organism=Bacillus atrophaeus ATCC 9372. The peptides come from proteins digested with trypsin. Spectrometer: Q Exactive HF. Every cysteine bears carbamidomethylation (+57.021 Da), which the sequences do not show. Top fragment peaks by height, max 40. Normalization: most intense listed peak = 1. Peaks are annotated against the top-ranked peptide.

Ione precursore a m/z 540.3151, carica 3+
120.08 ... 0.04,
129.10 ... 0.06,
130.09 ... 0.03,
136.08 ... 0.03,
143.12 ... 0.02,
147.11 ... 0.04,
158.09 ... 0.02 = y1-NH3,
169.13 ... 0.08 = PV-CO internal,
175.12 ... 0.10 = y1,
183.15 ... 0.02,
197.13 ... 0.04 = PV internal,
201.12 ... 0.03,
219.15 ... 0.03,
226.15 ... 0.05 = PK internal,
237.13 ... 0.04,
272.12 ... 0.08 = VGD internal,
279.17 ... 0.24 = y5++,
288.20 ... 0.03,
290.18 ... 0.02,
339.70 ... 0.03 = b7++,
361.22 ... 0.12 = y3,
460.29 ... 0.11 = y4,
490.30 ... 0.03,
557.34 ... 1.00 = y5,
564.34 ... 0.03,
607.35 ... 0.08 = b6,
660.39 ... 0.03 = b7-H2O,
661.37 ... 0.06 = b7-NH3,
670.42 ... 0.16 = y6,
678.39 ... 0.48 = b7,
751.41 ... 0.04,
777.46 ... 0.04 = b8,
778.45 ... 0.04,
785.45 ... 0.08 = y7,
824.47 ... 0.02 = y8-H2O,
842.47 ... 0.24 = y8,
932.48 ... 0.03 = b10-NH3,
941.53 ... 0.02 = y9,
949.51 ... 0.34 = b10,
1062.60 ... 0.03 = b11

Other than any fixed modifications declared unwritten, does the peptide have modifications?
No, there is none to report.

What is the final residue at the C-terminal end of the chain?
R, that is, arginine.

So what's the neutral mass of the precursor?
The value is 1617.923 Da, the product of (m/z − 1.00728) and 3.

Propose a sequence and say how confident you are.
NGPKPIAVGDLPVSVR (prob. 0.99)

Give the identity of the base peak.
What appears at m/z 557.34 is y5, namely the last 5 residues (PVSVR), charge 1+.

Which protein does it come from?
6-phospho-beta-glucosidase (BATR1942_17235, A0ABM5M2X5), residues 362 to 377.

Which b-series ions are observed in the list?
b6, b7, b8, b10 and b11.

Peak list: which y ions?
y1, y3, y4, y5, y6, y7, y8 and y9.